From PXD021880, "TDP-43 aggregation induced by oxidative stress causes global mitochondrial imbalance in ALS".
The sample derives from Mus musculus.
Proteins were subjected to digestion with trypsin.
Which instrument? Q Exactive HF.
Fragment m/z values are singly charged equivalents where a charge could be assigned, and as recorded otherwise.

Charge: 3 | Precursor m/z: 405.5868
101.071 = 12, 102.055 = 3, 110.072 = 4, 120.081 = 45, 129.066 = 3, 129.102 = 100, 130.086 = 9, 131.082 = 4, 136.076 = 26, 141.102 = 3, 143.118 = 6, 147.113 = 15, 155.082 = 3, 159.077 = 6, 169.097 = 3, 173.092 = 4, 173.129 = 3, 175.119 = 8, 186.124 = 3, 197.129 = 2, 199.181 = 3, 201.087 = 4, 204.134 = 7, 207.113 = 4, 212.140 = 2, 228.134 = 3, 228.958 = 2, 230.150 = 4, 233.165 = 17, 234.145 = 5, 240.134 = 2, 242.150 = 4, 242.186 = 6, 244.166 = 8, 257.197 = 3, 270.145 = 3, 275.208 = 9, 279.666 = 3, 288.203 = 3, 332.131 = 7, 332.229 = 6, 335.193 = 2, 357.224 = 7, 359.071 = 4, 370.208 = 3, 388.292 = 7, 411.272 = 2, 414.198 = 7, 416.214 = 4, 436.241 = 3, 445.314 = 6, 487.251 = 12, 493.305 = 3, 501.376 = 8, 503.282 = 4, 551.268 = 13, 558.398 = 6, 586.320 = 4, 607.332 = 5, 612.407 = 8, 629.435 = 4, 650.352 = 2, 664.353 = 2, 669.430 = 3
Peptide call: TKE[Carbamidomethyl]AVQLLKK
Certainty: 0.90
Mods: carbamidomethylation on E3 | Calculated mass: 1213.7394 Da | Share of listed intensity explained: 42% | Cleavages seen: 8 of 9 | From protein: Large ribosomal subunit protein uL4 (Rpl4, Q9D8E6) | Position in protein: 164-173 | Organism: Mus musculus | Stretches of unproven order: T1-K2
Ion assignments: y1-H2O = 129.102, y1 = 147.113, b4 = 487.251, imm Q = 101.071, y1-NH3 = 130.086, y2 = 275.208, y5-NH3 = 612.407, y4 = 501.376, y3 = 388.292, b2 = 230.150, b3 = 416.214, y5 = 629.435, b5 = 586.320, y2-H2O = 257.197, y8++ = 493.305, b2-H2O = 212.140